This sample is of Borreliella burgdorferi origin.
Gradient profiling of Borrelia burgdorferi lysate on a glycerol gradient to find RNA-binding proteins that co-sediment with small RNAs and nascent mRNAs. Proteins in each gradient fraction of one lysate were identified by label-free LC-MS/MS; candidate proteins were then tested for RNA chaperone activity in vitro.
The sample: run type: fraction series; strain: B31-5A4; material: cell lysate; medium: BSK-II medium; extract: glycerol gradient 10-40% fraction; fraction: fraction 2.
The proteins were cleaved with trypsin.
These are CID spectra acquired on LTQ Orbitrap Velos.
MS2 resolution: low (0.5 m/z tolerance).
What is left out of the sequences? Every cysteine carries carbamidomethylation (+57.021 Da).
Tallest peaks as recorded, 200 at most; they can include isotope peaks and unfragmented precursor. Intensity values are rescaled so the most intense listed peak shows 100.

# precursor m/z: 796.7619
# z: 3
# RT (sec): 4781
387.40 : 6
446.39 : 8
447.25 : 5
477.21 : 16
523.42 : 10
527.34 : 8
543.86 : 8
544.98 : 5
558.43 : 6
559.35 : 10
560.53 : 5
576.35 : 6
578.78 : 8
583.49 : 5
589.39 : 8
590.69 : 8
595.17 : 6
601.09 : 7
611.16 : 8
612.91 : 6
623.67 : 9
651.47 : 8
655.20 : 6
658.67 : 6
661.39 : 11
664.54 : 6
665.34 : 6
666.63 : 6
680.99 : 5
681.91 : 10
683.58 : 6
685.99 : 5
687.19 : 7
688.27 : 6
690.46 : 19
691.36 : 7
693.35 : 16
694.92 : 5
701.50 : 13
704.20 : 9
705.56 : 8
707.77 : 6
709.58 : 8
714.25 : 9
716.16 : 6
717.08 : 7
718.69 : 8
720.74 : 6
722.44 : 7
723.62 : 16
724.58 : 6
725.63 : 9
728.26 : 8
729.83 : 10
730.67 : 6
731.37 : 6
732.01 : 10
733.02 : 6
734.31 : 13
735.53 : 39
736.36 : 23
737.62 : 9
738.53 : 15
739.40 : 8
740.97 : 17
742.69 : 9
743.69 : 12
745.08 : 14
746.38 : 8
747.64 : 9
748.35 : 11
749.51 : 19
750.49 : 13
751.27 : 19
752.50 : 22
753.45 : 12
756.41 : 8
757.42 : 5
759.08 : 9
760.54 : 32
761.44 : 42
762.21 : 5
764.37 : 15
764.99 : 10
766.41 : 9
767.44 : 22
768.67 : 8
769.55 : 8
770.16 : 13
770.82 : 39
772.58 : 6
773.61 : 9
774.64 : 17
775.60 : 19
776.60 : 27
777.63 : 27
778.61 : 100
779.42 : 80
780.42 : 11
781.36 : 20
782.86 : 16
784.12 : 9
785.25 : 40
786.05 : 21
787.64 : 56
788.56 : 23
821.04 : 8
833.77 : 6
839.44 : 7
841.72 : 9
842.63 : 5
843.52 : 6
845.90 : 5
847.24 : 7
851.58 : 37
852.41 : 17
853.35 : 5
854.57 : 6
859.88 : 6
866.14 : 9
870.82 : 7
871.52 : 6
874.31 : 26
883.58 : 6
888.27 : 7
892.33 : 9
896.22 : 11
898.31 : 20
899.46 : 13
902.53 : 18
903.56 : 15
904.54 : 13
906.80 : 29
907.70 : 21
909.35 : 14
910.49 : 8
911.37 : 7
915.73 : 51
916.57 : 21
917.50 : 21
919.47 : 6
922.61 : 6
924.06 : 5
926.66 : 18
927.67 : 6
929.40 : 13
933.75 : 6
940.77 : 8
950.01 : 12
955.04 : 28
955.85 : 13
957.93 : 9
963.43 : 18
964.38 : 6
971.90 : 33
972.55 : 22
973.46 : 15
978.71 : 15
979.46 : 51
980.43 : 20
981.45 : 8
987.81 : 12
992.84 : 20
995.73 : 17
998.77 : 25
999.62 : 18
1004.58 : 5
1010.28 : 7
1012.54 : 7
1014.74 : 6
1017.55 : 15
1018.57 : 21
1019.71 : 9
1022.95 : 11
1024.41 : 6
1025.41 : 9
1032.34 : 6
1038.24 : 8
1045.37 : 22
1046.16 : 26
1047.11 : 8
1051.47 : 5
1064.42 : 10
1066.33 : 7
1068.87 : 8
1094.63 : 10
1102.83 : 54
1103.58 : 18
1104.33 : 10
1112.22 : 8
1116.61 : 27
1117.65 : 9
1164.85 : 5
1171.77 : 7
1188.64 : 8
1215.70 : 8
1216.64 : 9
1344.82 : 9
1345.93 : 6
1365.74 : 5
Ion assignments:
- 387.40: y3
- 851.58: y15 2+
- 915.73: y16 2+
- 971.90: y17 2+
- 1102.83: y19 2+
- 735.53: y19 3+
- 446.39: b4
- 559.35: b5
- 1018.57: b9
- 709.58: b13 2+
- 1019.71: b9 13C
Candidate: AINFIQTTEGNLN[Deamidated]EVEKVLVR
ID confidence: 0.15
Also possible: AINFIQTTEGN[Deamidated]LNEVEKVLVR [0.10]
Observed mass: 2387.264 Da